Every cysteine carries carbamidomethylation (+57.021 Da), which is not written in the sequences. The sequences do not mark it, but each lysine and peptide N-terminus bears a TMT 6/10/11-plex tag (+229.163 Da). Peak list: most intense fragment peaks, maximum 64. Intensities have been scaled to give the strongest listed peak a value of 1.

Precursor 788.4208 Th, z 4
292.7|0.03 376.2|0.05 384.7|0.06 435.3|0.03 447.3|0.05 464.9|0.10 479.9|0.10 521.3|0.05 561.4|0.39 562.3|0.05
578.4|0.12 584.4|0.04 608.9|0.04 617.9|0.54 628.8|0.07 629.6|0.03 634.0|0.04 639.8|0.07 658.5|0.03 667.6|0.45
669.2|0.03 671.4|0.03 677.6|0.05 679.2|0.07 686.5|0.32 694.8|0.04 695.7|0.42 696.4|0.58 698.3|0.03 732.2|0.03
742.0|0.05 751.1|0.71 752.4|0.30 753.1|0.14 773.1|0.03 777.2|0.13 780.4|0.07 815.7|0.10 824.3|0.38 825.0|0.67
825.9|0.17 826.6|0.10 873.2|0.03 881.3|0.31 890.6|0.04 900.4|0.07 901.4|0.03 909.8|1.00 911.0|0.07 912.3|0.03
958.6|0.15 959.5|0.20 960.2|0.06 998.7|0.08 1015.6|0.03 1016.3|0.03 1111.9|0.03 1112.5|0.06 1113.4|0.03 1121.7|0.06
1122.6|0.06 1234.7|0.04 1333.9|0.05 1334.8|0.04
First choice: LQEASEAYLVGLFEDTNLCAIHAK 0.99
Mods: only the fixed ones | Elemental formula: C135[13C]8H226N32[15N]2O43S | Precursor mass error: +2.2 ppm | Intensity explained: 63% | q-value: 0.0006 | Observed mass: 3149.654 Da | Order not fixed by the main ion series: L1-A4, S5-A7, C19-I21
Fragment annotation:
909.8,y14^2
751.1,y11^2
617.9,b9^2
667.6,b10^2
561.4,b8^2
824.3,y12^2
686.5,y10^2
881.3,y13^2
752.4,b12^2
959.5,y15^2
958.6,b7
578.4,y8^2
479.9,b7^2
464.9,y6^2
815.7,y12-H2O^2
998.7,b16^2
628.8,y9^2
1121.7,b8
376.2,y1
447.3,y2
1333.9,b10
521.3,y7^2
1334.8,b10 M+1
584.4,y3
890.6,b14^2
1234.7,b9
671.4,b4
1015.6,y16^2
292.7,y3^2

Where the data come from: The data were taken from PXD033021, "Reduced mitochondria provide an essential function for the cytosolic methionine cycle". The sample is from Paratrimastix pyriformis. The sample: material: cells; tmt channels: differential centrifugation subcellular fractions (LOPIT). Digestion enzyme: trypsin. The measurements used Orbitrap Fusion as the mass spectrometer and CID for fragmentation. Fragments were measured at unit resolution, so match them within 0.5 m/z.